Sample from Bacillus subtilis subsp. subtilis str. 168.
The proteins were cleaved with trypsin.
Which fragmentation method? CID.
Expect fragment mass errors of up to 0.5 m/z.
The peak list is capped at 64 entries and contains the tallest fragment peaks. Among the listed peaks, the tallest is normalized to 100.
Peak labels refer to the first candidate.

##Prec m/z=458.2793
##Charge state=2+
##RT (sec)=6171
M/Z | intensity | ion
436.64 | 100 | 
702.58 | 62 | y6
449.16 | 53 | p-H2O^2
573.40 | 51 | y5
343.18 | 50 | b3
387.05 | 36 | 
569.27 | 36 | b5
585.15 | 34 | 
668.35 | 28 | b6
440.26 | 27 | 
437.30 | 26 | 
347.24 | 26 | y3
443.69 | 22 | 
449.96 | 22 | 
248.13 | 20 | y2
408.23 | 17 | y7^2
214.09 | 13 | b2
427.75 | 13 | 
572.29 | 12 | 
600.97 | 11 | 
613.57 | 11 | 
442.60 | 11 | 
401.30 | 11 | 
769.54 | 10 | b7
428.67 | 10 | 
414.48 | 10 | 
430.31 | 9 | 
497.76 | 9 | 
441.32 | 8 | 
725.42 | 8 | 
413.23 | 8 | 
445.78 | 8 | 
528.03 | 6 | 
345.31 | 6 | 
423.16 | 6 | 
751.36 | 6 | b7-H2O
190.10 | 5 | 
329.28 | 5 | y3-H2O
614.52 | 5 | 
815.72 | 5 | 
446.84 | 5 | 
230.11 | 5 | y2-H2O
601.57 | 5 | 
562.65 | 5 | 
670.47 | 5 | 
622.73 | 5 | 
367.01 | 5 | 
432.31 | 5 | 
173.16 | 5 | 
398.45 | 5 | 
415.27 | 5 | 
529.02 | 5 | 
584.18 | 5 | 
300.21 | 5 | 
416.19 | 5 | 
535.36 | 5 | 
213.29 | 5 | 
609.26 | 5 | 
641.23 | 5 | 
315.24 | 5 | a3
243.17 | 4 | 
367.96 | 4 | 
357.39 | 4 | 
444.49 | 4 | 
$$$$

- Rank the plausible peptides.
  (carb)-GLEIIVTK [0.90]